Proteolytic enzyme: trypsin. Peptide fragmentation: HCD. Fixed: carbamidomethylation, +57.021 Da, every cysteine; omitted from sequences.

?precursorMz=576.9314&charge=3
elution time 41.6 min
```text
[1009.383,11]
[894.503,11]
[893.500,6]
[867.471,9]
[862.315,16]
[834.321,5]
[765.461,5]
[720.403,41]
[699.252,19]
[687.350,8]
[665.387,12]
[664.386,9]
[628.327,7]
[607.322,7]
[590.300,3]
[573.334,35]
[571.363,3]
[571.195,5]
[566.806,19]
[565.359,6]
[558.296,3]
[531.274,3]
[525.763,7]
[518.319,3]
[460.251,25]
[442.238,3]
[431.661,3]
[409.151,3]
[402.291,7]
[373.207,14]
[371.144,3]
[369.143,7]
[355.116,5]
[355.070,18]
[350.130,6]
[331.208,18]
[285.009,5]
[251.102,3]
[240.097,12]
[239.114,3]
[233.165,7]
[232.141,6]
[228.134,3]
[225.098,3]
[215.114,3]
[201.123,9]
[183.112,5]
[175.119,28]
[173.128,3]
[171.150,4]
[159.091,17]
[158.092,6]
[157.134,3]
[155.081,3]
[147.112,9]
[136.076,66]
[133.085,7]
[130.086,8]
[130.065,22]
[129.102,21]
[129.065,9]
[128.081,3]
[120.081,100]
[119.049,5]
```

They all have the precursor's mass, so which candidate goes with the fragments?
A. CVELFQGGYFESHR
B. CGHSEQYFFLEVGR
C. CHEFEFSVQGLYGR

Answer: B
Totals of matched b and y ions: 1 for A, 14 for B and 2 for C.

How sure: 0.99
Interpreted peaks: 175.119 [y1], 232.141 [y2], 331.208 [y3], 460.251 [y4], 573.334 [y5], 720.403 [y6], 867.471 [y7], 355.116 [b3], 571.195 [b5], 699.252 [b6], 350.130 [b6^2], 862.315 [b7], 431.661 [b7^2], 1009.383 [b8], 158.092 [y1-NH3], 215.114 [y2-NH3], 442.238 [y4-H2O], 834.321 [a7], 225.098 [internal HS], 120.081 [imm(F)], 136.076 [imm(Y)]